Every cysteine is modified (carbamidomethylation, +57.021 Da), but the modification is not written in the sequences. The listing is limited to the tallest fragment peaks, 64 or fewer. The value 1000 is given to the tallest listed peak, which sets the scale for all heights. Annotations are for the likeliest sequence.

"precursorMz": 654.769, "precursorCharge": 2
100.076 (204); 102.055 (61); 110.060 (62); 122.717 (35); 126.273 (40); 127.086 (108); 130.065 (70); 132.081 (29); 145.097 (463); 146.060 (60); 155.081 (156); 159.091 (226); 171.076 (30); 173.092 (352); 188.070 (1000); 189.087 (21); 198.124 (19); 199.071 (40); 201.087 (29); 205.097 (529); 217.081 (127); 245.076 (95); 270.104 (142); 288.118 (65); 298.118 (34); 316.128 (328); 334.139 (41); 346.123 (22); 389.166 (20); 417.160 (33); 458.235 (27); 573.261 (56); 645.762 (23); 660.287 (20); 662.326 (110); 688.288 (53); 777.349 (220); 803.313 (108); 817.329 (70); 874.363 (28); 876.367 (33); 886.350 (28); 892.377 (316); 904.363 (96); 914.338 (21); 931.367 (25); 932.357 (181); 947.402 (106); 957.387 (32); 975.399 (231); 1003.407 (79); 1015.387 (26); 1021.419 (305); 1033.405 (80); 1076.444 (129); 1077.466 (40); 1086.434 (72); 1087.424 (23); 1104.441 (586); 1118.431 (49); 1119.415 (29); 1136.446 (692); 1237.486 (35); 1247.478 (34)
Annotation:
102.055 imm E
145.097 a2
155.081 b2-H2O
159.091 imm W
173.092 b2
189.087 int. TD-CO
199.071 int. TD-H2O
201.087 int. AE
205.097 y1
217.081 int. TD
245.076 int. DE
288.118 b3
316.128 y2-H2O
334.139 y2
346.123 int. TDE
389.166 a4
417.160 b4
458.235 int. RTAE
645.762 precursor-H2O(2+)
662.326 y5
777.349 y6
803.313 b7
874.363 y7-H2O
876.367 a8
886.350 b8-H2O
892.377 y7
904.363 b8
947.402 a9
957.387 b9-H2O
975.399 b9
1003.407 y8-H2O
1021.419 y8
1076.444 a10
1086.434 b10-H2O
1087.424 b10-NH3
1104.441 b10
1118.431 y9-H2O
1119.415 y9-NH3
1136.446 y9
1237.486 y10
Putative peptide: ATDEDDRTAEW [99%]
Chemical formula: C53H77N15O24; Intensity explained: 71%; Cleavages seen: 10 of 10; Organism: Homo sapiens; Observed mass: 1307.523 Da

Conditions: The material is from Homo sapiens. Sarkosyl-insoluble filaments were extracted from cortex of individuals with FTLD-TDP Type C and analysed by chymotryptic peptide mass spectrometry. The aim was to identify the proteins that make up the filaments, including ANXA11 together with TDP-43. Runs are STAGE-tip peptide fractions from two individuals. Conditions of this sample: material: prefrontal cortex, sarkosyl-insoluble filament extract; clinical group: FTLD-TDP type C; extract: sarkosyl-insoluble, chymotrypsin digest; fraction: 5. Digestion enzyme: chymotrypsin. MS instrument: Q Exactive Plus | fragmentation: HCD.